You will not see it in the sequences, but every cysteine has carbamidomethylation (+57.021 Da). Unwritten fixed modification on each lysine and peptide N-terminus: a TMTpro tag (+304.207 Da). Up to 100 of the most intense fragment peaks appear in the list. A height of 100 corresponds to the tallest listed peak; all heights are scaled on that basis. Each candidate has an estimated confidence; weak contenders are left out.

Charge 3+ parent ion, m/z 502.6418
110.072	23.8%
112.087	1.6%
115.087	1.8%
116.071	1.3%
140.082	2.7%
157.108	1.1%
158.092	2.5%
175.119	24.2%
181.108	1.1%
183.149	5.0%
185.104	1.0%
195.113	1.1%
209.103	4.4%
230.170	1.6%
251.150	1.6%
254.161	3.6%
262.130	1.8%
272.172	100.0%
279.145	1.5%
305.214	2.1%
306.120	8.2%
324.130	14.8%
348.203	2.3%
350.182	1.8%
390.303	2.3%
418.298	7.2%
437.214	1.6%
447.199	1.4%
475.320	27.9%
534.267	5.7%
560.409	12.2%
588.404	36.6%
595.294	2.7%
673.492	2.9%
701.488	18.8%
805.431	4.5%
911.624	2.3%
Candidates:
- LGLIPIHADPR | near certain, 99%
Modifications: only the fixed ones
Elemental formula: C63[13C]7H117N17[15N]2O17
Intensity explained: 91%
Backbone bonds with an ion: 7 of 10
From protein: DNA-directed RNA polymerases I and III subunit RPAC1 (POLR1C, O15160)
Organism: Homo sapiens
Neutral mass: 1504.904 Da
Matched peaks:
mz,ion
110.072,Imm-H
112.087,Imm-R-NH3
157.108,y_1-H2O
158.092,y_1-NH3
175.119,y_1
181.108,internal HA-CO
209.103,internal HA
251.150,internal IH
254.161,y_2-H2O
272.172,y_2
305.214,intact tag
324.130,internal HAD
348.203,internal PIH
390.303,a_1
418.298,b_1
437.214,internal IHAD
475.320,b_2
534.267,internal PIHAD
560.409,a_3
588.404,b_3
595.294,y_5
673.492,a_4
701.488,b_4
805.431,y_7
911.624,b_6

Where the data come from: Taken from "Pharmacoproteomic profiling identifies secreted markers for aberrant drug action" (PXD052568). The sample was prepared from Homo sapiens. The sample: strain: HepaRG. enzyme=trypsin.